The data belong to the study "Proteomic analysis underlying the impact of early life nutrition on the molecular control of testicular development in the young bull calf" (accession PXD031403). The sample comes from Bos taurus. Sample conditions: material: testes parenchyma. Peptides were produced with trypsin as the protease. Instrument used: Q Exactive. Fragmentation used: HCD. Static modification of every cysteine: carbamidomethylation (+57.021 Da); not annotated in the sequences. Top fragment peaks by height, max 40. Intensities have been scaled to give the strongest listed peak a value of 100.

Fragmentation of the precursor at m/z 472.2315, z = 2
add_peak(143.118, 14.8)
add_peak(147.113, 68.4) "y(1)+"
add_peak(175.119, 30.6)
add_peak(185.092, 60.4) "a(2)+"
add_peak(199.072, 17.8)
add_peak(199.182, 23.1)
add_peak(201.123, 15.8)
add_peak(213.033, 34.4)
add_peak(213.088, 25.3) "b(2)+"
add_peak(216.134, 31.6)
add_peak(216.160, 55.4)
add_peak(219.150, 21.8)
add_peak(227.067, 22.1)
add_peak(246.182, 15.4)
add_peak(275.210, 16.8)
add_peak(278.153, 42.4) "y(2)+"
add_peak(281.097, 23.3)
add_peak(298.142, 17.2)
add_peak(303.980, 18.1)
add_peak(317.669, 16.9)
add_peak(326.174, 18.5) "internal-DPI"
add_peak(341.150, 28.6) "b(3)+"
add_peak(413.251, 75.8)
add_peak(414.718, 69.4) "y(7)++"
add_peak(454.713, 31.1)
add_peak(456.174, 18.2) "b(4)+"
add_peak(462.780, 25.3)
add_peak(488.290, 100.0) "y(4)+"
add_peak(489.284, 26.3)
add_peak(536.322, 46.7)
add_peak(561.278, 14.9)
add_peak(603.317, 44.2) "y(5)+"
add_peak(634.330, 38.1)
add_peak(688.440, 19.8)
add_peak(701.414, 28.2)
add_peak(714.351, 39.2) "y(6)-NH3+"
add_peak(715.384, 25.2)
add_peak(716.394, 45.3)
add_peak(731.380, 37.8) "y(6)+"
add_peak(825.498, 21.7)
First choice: DPQDPIMK
Estimated confidence: confident
Modifications: none
Molecular formula: C40H66N10O14S
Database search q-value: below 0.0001
Order not fixed by the main ion series: P5-I6